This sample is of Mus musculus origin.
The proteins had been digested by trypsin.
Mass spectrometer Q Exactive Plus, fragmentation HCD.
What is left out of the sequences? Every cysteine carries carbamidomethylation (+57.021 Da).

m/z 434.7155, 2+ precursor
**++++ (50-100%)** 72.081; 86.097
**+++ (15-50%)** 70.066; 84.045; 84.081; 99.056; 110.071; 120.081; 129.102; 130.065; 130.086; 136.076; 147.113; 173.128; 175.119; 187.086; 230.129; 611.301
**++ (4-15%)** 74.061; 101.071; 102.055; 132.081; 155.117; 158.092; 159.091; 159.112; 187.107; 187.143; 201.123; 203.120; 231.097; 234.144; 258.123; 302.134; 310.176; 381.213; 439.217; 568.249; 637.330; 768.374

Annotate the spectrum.
y1-H2O 129.102, immonium K-NH3 84.081, y1 147.113, immonium Y 136.076, y5 611.301, a2 230.129, immonium E-H2O 84.045, y1-NH3 130.086, immonium E 102.055, y2 310.176, y3 381.213, immonium T 74.061, b2 258.123, immonium W 159.091

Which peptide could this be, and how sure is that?
* AWTEAYK (98%)

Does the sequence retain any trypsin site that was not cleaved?
There are none.